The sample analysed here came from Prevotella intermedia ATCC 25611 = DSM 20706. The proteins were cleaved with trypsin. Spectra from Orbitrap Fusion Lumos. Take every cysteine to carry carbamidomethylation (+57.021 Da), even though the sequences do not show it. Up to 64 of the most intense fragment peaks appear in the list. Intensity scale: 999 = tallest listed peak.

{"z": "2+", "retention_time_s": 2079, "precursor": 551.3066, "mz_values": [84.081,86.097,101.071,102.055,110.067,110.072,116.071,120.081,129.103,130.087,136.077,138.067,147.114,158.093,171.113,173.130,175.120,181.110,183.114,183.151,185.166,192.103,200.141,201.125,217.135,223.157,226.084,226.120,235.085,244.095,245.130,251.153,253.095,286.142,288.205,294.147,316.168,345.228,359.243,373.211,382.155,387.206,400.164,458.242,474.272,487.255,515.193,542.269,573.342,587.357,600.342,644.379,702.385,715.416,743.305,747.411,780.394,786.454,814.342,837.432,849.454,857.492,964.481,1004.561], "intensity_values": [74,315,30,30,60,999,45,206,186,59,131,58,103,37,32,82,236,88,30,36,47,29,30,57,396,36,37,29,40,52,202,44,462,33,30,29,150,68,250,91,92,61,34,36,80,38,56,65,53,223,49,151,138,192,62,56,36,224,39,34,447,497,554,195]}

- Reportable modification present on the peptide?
  No, none to report.

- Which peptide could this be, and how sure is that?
  PFAAAAVEGIR
Estimated confidence: almost certain

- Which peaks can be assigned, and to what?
  86.097: immonium L/I, 102.055: immonium E, 120.081: immonium F, 158.093: y1-NH3, 175.120: y1, 217.135: a2, 245.130: b2, 286.142: VEG internal, 288.205: y2, 316.168: b3, 345.228: y3, 387.206: b4, 458.242: b5, 474.272: y4, 573.342: y5, 644.379: y6, 715.416: y7, 786.454: y8, 857.492: y9, 1004.561: y10